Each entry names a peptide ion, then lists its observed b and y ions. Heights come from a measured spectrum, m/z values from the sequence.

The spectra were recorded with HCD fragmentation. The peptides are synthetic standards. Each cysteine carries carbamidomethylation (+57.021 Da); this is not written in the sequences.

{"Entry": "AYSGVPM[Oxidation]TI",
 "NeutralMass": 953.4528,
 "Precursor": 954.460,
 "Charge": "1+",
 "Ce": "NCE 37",
 "Mz": [132.102,233.150,235.108,322.140,379.161,380.185,477.238,478.230],
 "y": [6,28,35,7,9,37,100,4],
 "ion": ["y1+","y2+","b2+","b3+","b4+","y3+","y4+","b5+"]}

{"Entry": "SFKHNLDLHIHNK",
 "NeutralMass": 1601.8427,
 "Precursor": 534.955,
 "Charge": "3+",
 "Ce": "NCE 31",
 "Mz": [147.113,261.156,324.682,364.198,381.224,398.215,421.711,478.253,495.280,500.262,511.299,546.783,552.301,603.325,614.305,620.831,648.358,671.854,684.878,727.389,728.876,761.442,842.416,876.469,955.500,989.553,1103.596],
 "y": [51,39,35,9,75,41,25,30,8,14,35,35,21,64,12,100,22,21,42,9,17,11,41,10,24,8,7],
 "ion": ["y1+","y2+","y5++","b6++","y6++","y3+","b7++","b8++","y8++","b4+","y4+","b9++","y9++","b10++","b5+","y10++","y5+","b11++","y11++","b6+","b12++","y6+","b7+","y7+","b8+","y8+","y9+"]}

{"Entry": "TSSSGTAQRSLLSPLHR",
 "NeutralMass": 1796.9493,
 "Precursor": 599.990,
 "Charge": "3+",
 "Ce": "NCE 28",
 "Mz": [175.119,189.087,261.661,276.119,305.177,361.719,482.228,522.315,539.828,603.857,609.347,639.375,689.899,718.410,722.431,761.926,805.442,848.958,963.449,1076.533],
 "y": [4,19,4,1,4,2,1,9,1,5,10,8,10,28,9,37,100,21,1,1],
 "ion": ["y1+","b2+","y4++","b3+","y5++","y6++","b10++","y4+","y9++","y10++","y5+","y11++","y12++","y13++","y6+","y14++","y15++","y16++","b10+","b11+"]}

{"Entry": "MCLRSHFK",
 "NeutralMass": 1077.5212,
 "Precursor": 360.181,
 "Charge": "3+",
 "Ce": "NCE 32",
 "Mz": [147.113,294.181,394.232,431.240,474.248,518.272,674.373],
 "y": [100,25,14,7,25,8,5],
 "ion": ["y1+","y2+","y6++","y3+","y7++","y4+","y5+"]}

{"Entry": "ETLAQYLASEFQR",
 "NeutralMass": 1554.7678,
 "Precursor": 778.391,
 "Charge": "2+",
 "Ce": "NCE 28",
 "Mz": [175.119,231.098,303.178,344.182,415.219,450.246,579.289,663.346,666.321,706.341,737.358,819.425,850.442,890.462,1013.505,1141.564,1212.601],
 "y": [27,11,11,25,13,13,14,11,58,16,97,13,97,12,100,61,36],
 "ion": ["y1+","b2+","y2+","b3+","b4+","y3+","y4+","y11++","y5+","b6+","y6+","b7+","y7+","b8+","y8+","y9+","y10+"]}

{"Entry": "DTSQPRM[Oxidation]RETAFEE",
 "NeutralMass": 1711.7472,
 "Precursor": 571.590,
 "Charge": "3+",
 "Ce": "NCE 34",
 "Mz": [148.060,217.082,424.171,494.735,559.256,592.772,609.780,641.298,645.299,685.326,705.328,718.833,748.844,783.354],
 "y": [100,15,1,1,4,3,10,6,43,3,37,54,22,37],
 "ion": ["y1+","b2+","y3+","b8++","b9++","y9++","b10++","y10++","b11++","b6+","y11++","b12++","y12++","b13++"]}

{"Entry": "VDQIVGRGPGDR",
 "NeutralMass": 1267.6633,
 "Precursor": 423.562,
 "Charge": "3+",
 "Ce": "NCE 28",
 "Mz": [175.119,215.103,222.614,251.124,329.175,343.161,347.167,357.686,384.722,407.220,444.220,456.245,463.762,501.242,527.791,555.314,585.305,657.343,714.364],
 "y": [9,10,1,1,1,8,1,17,1,41,1,1,38,3,73,1,100,1,1],
 "ion": ["y1+","b2+","y4++","y5++","y6++","b3+","y3+","y7++","b7++","y8++","y4+","b4+","y9++","y5+","y10++","b5+","y11++","y6+","y7+"]}

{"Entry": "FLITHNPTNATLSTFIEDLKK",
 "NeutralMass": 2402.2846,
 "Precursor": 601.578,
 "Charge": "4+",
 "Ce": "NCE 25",
 "Mz": [147.113,261.160,363.700,497.284,540.800,632.361,643.674,647.866,677.357,683.385,715.051,726.393,740.406,745.445,752.746,753.067,839.457,892.514,896.478,993.562,1080.594],
 "y": [10,40,2,3,4,4,8,5,16,9,100,9,33,10,20,22,15,10,9,7,9],
 "ion": ["y1+","b2+","b6++","y8++","y9++","y5+","y17+++","y11++","y18+++","y12++","y19+++","b6+","y13++","y6+","y20+++","b20+++","y15++","y7+","y16++","y8+","y9+"]}

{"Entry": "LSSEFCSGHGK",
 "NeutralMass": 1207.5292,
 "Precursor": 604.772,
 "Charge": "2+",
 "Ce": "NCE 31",
 "Mz": [147.113,201.123,204.134,341.193,396.677,417.198,485.247,504.714,548.230,564.266,645.277,792.346,921.388,1008.420,1095.452],
 "y": [49,59,34,17,28,15,29,52,71,15,60,100,19,84,54],
 "ion": ["y1+","b2+","y2+","y3+","y7++","b4+","y5+","y9++","y10++","b5+","y6+","y7+","y8+","y9+","y10+"]}

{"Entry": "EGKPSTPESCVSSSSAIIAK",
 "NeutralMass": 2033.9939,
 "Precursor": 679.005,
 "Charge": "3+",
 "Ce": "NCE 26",
 "Mz": [147.113,187.071,218.150,315.166,331.234,413.701,432.245,444.318,457.217,481.779,499.251,515.355,537.232,561.795,586.766,600.299,602.387,605.311,630.282,669.832,689.419,718.359,776.451,796.349,826.394,852.891,860.925,863.483,913.426,924.972,962.552,1073.457,1122.582,1172.525,1209.614],
 "y": [4,1,7,3,9,2,3,3,3,1,3,4,9,4,7,13,11,3,6,4,22,11,33,1,8,2,4,100,6,1,20,11,3,4,3],
 "ion": ["y1+","b2+","y2+","b3+","y3+","b8++","y9++","y4+","b9++","y10++","b5+","y5+","b10++","y11++","b11++","b6+","y6+","y12++","b12++","y13++","y7+","y14++","y8+","b16++","b8+","b17++","y17++","y9+","b9+","y18++","y10+","b10+","y11+","b11+","y12+"]}